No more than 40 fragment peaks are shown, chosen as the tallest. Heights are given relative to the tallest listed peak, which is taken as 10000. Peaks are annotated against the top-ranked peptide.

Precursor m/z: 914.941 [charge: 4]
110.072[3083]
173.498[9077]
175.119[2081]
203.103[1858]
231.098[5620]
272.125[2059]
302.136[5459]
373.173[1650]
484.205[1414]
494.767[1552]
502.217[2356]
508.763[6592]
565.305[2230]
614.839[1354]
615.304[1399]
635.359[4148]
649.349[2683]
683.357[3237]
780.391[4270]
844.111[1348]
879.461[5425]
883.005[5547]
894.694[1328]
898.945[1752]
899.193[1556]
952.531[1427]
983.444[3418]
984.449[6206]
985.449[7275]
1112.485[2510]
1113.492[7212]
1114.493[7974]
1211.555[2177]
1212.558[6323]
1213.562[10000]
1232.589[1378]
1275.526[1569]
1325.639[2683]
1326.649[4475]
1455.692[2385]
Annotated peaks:
y1 175.12
b3 649.35
b4 780.39
b5 879.46
b6²⁺ 508.76
b7²⁺ 565.31
b8²⁺ 614.84
b11²⁺ 952.53
b11³⁺ 635.36
b17³⁺ 844.11
y11-CH4SO 1275.53
precursor-CH4SO⁴⁺ 898.95
imm. H 110.07
precursor-CH4SO⁴⁺+i 899.19
Call: [TMTpro]-SQEMVHLVNK[TMTpro]EPSETPDQC[Carbamidomethyl]M[Oxidation]TADETR
Estimated probability: 90%
Modifications: a TMTpro tag on the N-terminus, a TMTpro tag on K10, carbamidomethylation on C19 and oxidation on M20 | Calculated mass: 3655.7413 Da | Intensity explained: 27% | Bond coverage: 9 of 25 | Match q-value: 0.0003 | Organism: Mus musculus | Order not fixed by the main ion series: S1-E3, N9-E11, P12-D17, Q18-T25

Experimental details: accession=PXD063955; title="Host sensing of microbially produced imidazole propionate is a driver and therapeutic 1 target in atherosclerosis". Material from Mus musculus was analysed. Proteins were subjected to digestion with trypsin. Mass spectrometer Orbitrap Fusion, fragmentation HCD.